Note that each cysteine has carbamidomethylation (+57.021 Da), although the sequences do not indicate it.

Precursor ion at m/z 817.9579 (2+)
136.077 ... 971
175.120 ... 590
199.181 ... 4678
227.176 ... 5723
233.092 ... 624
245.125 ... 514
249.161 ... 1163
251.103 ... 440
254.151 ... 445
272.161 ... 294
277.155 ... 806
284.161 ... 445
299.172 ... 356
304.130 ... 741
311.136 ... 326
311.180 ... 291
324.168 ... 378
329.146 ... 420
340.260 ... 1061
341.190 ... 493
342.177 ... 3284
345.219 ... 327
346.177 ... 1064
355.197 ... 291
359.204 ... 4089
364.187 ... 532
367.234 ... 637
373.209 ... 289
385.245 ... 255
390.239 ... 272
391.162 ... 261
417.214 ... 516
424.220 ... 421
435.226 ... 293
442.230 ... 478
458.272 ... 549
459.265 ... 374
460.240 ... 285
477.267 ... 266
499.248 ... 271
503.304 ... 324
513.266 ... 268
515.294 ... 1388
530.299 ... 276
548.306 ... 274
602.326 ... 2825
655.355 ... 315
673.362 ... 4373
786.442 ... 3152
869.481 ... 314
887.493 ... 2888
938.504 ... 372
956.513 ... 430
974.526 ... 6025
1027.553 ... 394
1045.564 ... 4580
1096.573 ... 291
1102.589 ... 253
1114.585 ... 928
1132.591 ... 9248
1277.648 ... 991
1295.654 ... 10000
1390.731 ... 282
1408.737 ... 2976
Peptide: LLIYSASTLASGVPSR
Assignment confidence: 99%
Chemical formula: C73H123N19O23; Theoretical neutral mass: 1633.9039 Da; Error: -1.6 ppm; Bond coverage: 13 of 15; Order not shown by the fragments: P14-S15
Fragment annotation:
ion	m/z
y1	175.120
y3	359.204
y4	458.272
y5	515.294
y6	602.326
y7	673.362
y8	786.442
y9	887.493
y10	974.526
y11	1045.564
y12	1132.591
y13	1295.654
y14	1408.737
b2	227.176
b3	340.260
y2-NH3	245.125
y3-H2O	341.190
y3-NH3	342.177
y7-H2O	655.355
y9-H2O	869.481
y10-H2O	956.513
y11-H2O	1027.553
y12-H2O	1114.585
y13-H2O	1277.648
y14-H2O	1390.731
a2	199.181
internal-YS-H2O	233.092
internal-IY-CO	249.161
internal-YS	251.103
internal-GVP	254.151
internal-LAS	272.161
internal-IY	277.155
internal-VPS	284.161
internal-IYS-H2O	346.177
internal-IYS	364.187
internal-ASTL	373.209
internal-LIY	390.239
internal-IYSA	435.226
internal-LIYS	477.267
imm. Y	136.077

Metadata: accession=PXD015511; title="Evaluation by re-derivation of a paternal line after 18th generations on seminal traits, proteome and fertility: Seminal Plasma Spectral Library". This one is from Oryctolagus cuniculus. Sample conditions: strain: paternal line R; material: seminal plasma; extract: 1D SDS-PAGE gel slices, in-gel trypsin digest. Protein digestion was performed with trypsin. Data were collected on TripleTOF 5600.